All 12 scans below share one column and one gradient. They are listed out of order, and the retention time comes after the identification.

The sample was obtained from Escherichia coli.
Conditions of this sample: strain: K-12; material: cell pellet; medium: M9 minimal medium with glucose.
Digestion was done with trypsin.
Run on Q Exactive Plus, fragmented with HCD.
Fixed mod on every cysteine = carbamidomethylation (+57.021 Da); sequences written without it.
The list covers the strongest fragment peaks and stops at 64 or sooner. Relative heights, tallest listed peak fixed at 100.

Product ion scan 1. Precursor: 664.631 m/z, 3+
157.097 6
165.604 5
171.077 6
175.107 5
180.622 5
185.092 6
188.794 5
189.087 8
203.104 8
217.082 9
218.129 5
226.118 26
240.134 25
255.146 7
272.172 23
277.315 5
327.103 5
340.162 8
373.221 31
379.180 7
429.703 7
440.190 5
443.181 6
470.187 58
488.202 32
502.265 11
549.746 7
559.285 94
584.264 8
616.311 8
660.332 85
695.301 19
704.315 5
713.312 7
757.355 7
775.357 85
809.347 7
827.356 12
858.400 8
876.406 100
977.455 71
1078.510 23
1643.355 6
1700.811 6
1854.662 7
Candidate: EKDDPQNSTTTDTGETPR
Match probability: 0.99
Labelled peaks: 171.077 (ST-18 internal), 175.107 (TT-28 internal), 185.092 (TT-18 internal), 189.087 (ST internal), 203.104 (TT internal), 217.082 (TD internal), 226.118 (PQ internal), 240.134 (b2-18), 255.146 (y2-17), 272.172 (y2), 340.162 (PQN internal), 373.221 (y3), 379.180 (y7-18^2), 429.703 (y8-18^2), 470.187 (b4-18), 488.202 (b4), 502.265 (y4), 549.746 (b10-18^2), 559.285 (y5), 660.332 (y6), 695.301 (b6-18), 704.315 (y13^2), 713.312 (b6), 757.355 (y7-18), 775.357 (y7), 809.347 (b7-18), 827.356 (b7), 858.400 (y8-18), 876.406 (y8), 977.455 (y9), 1078.510 (y10)
Recorded at 32.4 min

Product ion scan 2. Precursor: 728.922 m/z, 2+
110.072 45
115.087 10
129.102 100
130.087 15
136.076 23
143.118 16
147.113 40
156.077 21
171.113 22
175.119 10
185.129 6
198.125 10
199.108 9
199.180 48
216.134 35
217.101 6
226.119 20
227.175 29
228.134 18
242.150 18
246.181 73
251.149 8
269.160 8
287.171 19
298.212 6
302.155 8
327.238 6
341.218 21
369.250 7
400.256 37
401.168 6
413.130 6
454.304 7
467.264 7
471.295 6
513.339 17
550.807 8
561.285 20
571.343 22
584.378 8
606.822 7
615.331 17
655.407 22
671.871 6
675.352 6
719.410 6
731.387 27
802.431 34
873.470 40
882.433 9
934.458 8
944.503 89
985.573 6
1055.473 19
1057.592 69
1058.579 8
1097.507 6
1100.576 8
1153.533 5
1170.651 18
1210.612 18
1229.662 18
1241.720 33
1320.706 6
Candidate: SKAILAAAGIAEDVK
Match probability: 0.99
Labelled peaks: 129.102 (y1-18), 130.087 (y1-17), 143.118 (GI-28 internal), 147.113 (y1), 171.113 (GI internal), 185.129 (AI internal), 198.125 (b2-18), 199.108 (b2-17), 199.180 (IL-28 internal), 216.134 (b2), 227.175 (IL internal), 242.150 (AGI internal), 246.181 (y2), 269.160 (b3-18), 287.171 (b3), 298.212 (AIL internal), 369.250 (AILA internal), 400.256 (b4), 513.339 (b5), 561.285 (y5), 584.378 (b6), 655.407 (b7), 731.387 (y7), 802.431 (y8), 873.470 (y9), 944.503 (y10), 1057.592 (y11), 1241.720 (y13)
Recorded at 64.6 min

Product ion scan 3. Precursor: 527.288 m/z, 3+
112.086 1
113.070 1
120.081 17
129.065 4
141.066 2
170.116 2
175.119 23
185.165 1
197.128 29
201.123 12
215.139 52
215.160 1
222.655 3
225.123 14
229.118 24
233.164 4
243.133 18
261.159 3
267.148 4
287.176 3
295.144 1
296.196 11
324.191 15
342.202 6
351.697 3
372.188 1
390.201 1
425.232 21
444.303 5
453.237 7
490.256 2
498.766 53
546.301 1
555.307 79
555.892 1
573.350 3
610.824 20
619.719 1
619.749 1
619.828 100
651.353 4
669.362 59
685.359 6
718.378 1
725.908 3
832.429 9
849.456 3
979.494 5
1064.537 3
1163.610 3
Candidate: ELVELFFEEIRR
Match probability: 0.99
Labelled peaks: 112.086 (Imm-R-17), 120.081 (Imm-F), 175.119 (y1), 201.123 (VE-28 internal), 215.139 (a2), 222.655 (y3^2), 225.123 (b2-18), 229.118 (VE internal), 233.164 (LF-28 internal), 243.133 (b2), 261.159 (LF internal), 267.148 (FF-28 internal), 287.176 (y4^2), 295.144 (FF internal), 324.191 (b3-18), 342.202 (b3), 351.697 (y5^2), 372.188 (ELF-18 internal), 390.201 (ELF internal), 425.232 (y6^2), 444.303 (y3), 453.237 (b4-18), 490.256 (y7-17^2), 498.766 (y7^2), 546.301 (y8-18^2), 555.307 (y8^2), 573.350 (y4), 610.824 (y9-18^2), 619.828 (y9^2), 669.362 (y10^2), 685.359 (y5-17), 725.908 (y11^2), 832.429 (y6-17), 849.456 (y6), 979.494 (y7-17)
Recorded at 103.0 min

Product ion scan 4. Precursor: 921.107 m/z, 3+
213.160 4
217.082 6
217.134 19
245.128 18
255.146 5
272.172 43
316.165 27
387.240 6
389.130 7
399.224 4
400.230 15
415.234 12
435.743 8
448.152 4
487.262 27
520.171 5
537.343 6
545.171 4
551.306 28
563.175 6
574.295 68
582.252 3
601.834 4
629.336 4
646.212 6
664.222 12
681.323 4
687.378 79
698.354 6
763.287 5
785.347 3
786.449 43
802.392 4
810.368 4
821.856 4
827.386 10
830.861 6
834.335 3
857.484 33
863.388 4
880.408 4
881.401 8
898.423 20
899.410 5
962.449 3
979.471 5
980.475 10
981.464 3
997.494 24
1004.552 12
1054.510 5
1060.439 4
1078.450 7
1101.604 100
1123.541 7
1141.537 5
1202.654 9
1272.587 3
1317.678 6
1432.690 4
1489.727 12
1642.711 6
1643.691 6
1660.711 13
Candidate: VLGENGQEAVGSMGDDTPFAVLSSQPR
Match probability: 0.99
Labelled peaks: 213.160 (b2), 217.082 (DT internal), 217.134 (PF-28 internal), 245.128 (PF internal), 255.146 (y2-17), 272.172 (y2), 316.165 (PFA internal), 389.130 (GDDT internal), 399.224 (b4), 400.230 (y3), 415.234 (PFAV internal), 487.262 (y4), 551.306 (y10^2), 574.295 (y5), 601.834 (y11^2), 681.323 (b7-17), 687.378 (y6), 786.449 (y7), 810.368 (b8-17), 827.386 (b8), 857.484 (y8), 880.408 (b9-18), 881.401 (b9-17), 898.423 (b9), 980.475 (b10-17), 997.494 (b10), 1004.552 (y9), 1054.510 (b11), 1101.604 (y10), 1123.541 (b12-18), 1141.537 (b12), 1202.654 (y11), 1272.587 (b13), 1317.678 (y12), 1489.727 (y14), 1642.711 (b17-18), 1643.691 (b17-17), 1660.711 (b17)
Recorded at 98.3 min

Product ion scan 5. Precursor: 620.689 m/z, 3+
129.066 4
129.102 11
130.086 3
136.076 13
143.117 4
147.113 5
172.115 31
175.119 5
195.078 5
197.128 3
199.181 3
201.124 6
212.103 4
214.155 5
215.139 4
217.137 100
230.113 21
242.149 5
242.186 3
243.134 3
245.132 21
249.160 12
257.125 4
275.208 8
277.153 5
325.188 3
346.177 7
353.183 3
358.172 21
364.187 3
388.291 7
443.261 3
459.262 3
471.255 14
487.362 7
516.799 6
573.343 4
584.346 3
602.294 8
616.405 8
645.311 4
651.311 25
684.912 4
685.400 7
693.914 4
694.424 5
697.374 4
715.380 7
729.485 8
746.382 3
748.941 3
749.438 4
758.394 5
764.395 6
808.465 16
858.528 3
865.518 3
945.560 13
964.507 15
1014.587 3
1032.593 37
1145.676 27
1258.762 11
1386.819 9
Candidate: MITQQIISSELEVLKK
Match probability: 0.99
Labelled peaks: 129.102 (y1-18), 130.086 (y1-17), 147.113 (y1), 197.128 (IT-18 internal), 201.124 (IS internal), 212.103 (TQ-18 internal), 214.155 (QI-28 internal), 215.139 (IT internal), 217.137 (a2), 230.113 (TQ internal), 242.149 (QI internal), 242.186 (LK internal), 243.134 (EL internal), 245.132 (b2), 257.125 (QQ internal), 275.208 (y2), 346.177 (b3), 358.172 (TQQ internal), 388.291 (y3), 471.255 (ITQQ internal), 487.362 (y4), 516.799 (y9^2), 573.343 (y10^2), 602.294 (b5), 616.405 (y5), 684.912 (y12-18^2), 685.400 (y12-17^2), 693.914 (y12^2), 697.374 (b6-18), 715.380 (b6), 729.485 (y6), 748.941 (y13-18^2), 749.438 (y13-18^2+i), 808.465 (y14^2), 858.528 (y7), 945.560 (y8), 1014.587 (y9-18), 1032.593 (y9), 1145.676 (y10), 1258.762 (y11), 1386.819 (y12)
Recorded at 88.8 min

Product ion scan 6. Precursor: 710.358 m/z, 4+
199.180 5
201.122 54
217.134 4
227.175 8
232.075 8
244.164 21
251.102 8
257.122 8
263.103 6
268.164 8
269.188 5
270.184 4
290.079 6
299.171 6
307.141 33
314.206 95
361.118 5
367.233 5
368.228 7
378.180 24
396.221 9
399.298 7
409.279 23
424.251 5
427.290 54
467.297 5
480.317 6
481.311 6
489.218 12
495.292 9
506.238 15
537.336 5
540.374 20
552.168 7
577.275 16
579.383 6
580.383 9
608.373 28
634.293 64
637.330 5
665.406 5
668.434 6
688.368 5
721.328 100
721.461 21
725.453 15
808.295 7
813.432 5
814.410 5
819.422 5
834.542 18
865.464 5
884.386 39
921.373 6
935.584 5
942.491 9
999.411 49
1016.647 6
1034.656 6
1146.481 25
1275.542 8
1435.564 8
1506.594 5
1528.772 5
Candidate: SILILGAGPIVIGQACEFDYSGAQACK
Match probability: 0.99
Labelled peaks: 199.180 (IL-28 internal), 201.122 (b2), 227.175 (IL internal), 232.075 (AC internal), 251.102 (YS internal), 257.122 (GQA internal), 263.103 (FD internal), 268.164 (GPI internal), 290.079 (CE internal), 299.171 (IGQ internal), 307.141 (y2), 314.206 (b3), 361.118 (ACE internal), 367.233 (GPIV internal), 378.180 (y3), 399.298 (a4), 409.279 (b4-18), 427.290 (b4), 480.317 (PIVIG internal), 506.238 (y4), 540.374 (b5), 577.275 (y5), 579.383 (b6-18), 608.373 (PIVIGQ internal), 634.293 (y6), 668.434 (b7), 721.328 (y7), 725.453 (b8), 884.386 (y8), 935.584 (b10), 999.411 (y9), 1016.647 (b11-18), 1034.656 (b11), 1146.481 (y10), 1435.564 (y12), 1506.594 (y13)
Recorded at 112.1 min

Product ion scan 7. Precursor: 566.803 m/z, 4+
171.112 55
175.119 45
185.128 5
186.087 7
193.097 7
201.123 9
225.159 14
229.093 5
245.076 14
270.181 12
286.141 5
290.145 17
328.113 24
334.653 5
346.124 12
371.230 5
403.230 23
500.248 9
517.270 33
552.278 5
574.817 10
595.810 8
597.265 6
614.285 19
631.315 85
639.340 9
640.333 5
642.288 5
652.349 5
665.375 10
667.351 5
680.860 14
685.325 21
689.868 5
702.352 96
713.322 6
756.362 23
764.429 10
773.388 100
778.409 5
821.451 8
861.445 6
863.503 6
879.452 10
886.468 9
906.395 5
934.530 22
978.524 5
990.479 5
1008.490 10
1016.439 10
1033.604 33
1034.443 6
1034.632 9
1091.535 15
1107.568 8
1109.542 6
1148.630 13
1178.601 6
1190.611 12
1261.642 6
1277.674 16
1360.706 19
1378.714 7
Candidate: VAVTELAHIVDETLAANNLDR
Match probability: 0.99
Labelled peaks: 171.112 (b2), 175.119 (y1), 185.128 (LA internal), 186.087 (AN internal), 201.123 (VT internal), 229.093 (NN internal), 245.076 (DE internal), 270.181 (b3), 290.145 (y2), 328.113 (DET-18 internal), 346.124 (DET internal), 371.230 (b4), 403.230 (y3), 500.248 (y4-17), 517.270 (y4), 574.817 (b11^2), 614.285 (y5-17), 631.315 (y5), 639.340 (b12^2), 680.860 (b13-18^2), 685.325 (y6-17), 689.868 (b13^2), 702.352 (y6), 756.362 (y7-17), 773.388 (y7), 821.451 (b8), 886.468 (y8), 934.530 (b9), 1033.604 (b10), 1148.630 (b11), 1277.674 (b12), 1360.706 (b13-18), 1378.714 (b13)
Recorded at 109.1 min

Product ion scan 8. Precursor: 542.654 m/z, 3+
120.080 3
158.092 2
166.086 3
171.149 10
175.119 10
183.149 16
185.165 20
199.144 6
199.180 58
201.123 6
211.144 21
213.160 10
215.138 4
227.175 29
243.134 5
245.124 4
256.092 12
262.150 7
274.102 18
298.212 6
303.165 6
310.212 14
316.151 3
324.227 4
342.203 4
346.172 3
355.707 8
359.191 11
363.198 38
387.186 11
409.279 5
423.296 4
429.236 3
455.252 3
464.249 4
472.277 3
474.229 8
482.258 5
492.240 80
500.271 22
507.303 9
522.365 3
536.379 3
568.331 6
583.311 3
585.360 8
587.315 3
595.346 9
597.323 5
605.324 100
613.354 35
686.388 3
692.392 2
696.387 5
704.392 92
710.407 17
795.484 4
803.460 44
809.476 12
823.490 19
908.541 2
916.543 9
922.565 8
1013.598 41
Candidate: LLASDIPLVVIETSR
Match probability: 0.99
Labelled peaks: 158.092 (y1-17), 171.149 (VV-28 internal), 175.119 (y1), 183.149 (IP-28 internal), 185.165 (LV-28 internal), 199.144 (VV internal), 199.180 (a2), 211.144 (IP internal), 213.160 (LV internal), 215.138 (IE-28 internal), 227.175 (b2), 243.134 (IE internal), 245.124 (y2-17), 256.092 (ASD-18 internal), 262.150 (y2), 274.102 (ASD internal), 298.212 (b3), 303.165 (y5^2), 310.212 (PLV internal), 316.151 (SDI internal), 324.227 (IPL internal), 342.203 (VIE internal), 346.172 (y3-17), 363.198 (y3), 387.186 (LASD internal), 409.279 (PLVV internal), 423.296 (IPLV internal), 472.277 (a5), 474.229 (y4-18), 482.258 (b5-18), 492.240 (y4), 500.271 (b5), 507.303 (y9^2), 522.365 (PLVVI internal), 585.360 (a6), 587.315 (y5-18), 595.346 (b6-18), 605.324 (y5), 613.354 (b6), 686.388 (y6-18), 692.392 (b7-18), 704.392 (y6), 710.407 (b7), 803.460 (y7), 823.490 (b8), 916.543 (y8), 922.565 (b9), 1013.598 (y9)
Recorded at 105.5 min

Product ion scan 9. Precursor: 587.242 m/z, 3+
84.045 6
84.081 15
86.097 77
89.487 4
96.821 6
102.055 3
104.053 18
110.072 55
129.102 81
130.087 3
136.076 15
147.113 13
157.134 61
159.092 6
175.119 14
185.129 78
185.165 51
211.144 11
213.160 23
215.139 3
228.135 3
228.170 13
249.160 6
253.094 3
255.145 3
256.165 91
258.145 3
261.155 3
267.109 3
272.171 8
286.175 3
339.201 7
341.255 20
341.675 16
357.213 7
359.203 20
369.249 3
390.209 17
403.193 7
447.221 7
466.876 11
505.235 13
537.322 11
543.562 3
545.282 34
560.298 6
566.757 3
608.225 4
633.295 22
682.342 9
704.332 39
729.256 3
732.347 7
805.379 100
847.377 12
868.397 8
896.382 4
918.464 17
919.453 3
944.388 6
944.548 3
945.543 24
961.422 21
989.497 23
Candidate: MDDHETYGEHWSPR
Match probability: 0.99
Labelled peaks: 84.045 (Imm-E-18), 102.055 (Imm-E), 104.053 (Imm-M), 110.072 (Imm-H), 136.076 (Imm-Y), 159.092 (Imm-W), 175.119 (y1), 255.145 (y2-17), 272.171 (y2), 341.675 (y5^2), 359.203 (y3), 466.876 (y11^3), 543.562 (y13^3), 545.282 (y4), 566.757 (y9^2), 608.225 (b10^2), 682.342 (y5), 729.256 (b6), 868.397 (y7)
Probable co-eluting peptide: LAAITAQDSQR (2+, m/z 587.31): 185.129 (b2), 256.165 (b3), 369.249 (b4), 390.209 (y3), 505.235 (y4), 633.295 (y5), 704.332 (y6), 805.379 (y7), 918.464 (y8), 989.497 (y9)
Recorded at 46.7 min

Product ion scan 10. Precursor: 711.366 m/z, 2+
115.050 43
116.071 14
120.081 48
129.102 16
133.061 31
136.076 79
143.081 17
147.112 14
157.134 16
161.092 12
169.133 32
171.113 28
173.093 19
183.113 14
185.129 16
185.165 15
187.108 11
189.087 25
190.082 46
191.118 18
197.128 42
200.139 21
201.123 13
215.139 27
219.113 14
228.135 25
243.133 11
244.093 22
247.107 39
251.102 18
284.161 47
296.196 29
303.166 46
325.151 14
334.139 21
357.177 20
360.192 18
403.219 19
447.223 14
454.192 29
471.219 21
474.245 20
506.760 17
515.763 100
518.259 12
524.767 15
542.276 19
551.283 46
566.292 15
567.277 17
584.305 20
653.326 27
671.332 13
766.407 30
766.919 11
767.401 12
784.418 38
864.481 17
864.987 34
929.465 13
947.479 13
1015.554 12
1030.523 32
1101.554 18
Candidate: QVNEISLYTALGGG
Match probability: 0.99
Labelled peaks: 115.050 (y2-18), 133.061 (y2), 136.076 (Imm-Y), 190.082 (y3), 200.139 (a2), 228.135 (b2), 303.166 (y4), 325.151 (b3-17), 357.177 (NEI internal), 454.192 (b4-17), 471.219 (b4), 566.292 (b5-18), 567.277 (b5-17), 584.305 (b5), 653.326 (b6-18), 671.332 (b6), 766.407 (b7-18), 767.401 (b7-17), 784.418 (b7), 929.465 (b8-18), 947.479 (b8), 1030.523 (b9-18), 1101.554 (b10-18)
Recorded at 102.9 min

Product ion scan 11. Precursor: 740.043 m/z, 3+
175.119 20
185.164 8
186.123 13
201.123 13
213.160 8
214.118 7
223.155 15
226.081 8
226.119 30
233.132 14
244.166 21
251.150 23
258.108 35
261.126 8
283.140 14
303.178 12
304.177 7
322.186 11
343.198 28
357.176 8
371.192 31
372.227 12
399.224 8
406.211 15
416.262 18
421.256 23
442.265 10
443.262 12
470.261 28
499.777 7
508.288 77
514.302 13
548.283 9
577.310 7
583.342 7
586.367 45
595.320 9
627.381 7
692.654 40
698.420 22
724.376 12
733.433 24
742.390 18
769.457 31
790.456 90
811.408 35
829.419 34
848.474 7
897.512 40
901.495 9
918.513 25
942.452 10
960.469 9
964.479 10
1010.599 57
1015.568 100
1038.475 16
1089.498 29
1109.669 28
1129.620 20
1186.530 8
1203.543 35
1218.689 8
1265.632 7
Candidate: HLAVSSFSMENPQGFGLLQR
Match probability: 0.99
Labelled peaks: 175.119 (y1), 223.155 (a2), 226.119 (PQ internal), 251.150 (b2), 283.140 (PQG internal), 303.178 (y2), 304.177 (b3-18), 322.186 (b3), 406.211 (b8-18^2), 416.262 (y3), 421.256 (b4), 499.777 (y9-17^2), 508.288 (b5), 577.310 (b6-18), 586.367 (y5), 595.320 (b6), 724.376 (b7-18), 733.433 (y6), 742.390 (b7), 790.456 (y7), 811.408 (b8-18), 829.419 (b8), 901.495 (y8-17), 918.513 (y8), 942.452 (b9-18), 960.469 (b9), 1015.568 (y9), 1089.498 (b10), 1129.620 (y10), 1186.530 (b11-17), 1203.543 (b11)
Probable co-eluting peptide: AADIVLQAAIAAGAPK (2+, m/z 740.43): 244.166 (y2), 258.108 (b3), 371.192 (b4), 443.262 (y5), 470.261 (b5), 514.302 (y6), 583.342 (b6), 627.381 (y7), 698.420 (y8), 769.457 (y9), 897.512 (y10), 1010.599 (y11), 1109.669 (y12)
Recorded at 88.3 min

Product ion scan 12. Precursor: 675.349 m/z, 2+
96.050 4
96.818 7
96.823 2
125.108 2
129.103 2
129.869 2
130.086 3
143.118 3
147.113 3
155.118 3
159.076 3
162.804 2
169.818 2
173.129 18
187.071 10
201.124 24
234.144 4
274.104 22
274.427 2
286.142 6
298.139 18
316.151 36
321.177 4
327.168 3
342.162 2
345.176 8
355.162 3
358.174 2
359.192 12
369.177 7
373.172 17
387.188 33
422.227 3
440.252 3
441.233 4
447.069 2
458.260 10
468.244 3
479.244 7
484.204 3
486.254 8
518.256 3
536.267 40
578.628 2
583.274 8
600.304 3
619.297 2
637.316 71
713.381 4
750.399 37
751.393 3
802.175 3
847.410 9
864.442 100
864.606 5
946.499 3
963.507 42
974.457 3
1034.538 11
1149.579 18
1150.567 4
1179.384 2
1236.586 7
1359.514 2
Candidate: LSDAVNLTGGTSSK
Match probability: 0.99
Labelled peaks: 129.103 (y1-18), 130.086 (y1-17), 147.113 (y1), 159.076 (TG internal), 173.129 (a2), 187.071 (DA internal), 201.124 (b2), 234.144 (y2), 274.104 (SDA internal), 298.139 (b3-18), 316.151 (b3), 321.177 (y3), 359.192 (a4), 369.177 (b4-18), 373.172 (SDAV internal), 387.188 (b4), 422.227 (y4), 458.260 (a5), 468.244 (b5-18), 479.244 (y5), 486.254 (b5), 518.256 (y6-18), 536.267 (y6), 583.274 (b6-17), 600.304 (b6), 619.297 (y7-18), 637.316 (y7), 713.381 (b7), 750.399 (y8), 847.410 (y9-17), 864.442 (y9), 946.499 (y10-17), 963.507 (y10), 1034.538 (y11), 1149.579 (y12)
Recorded at 54.1 min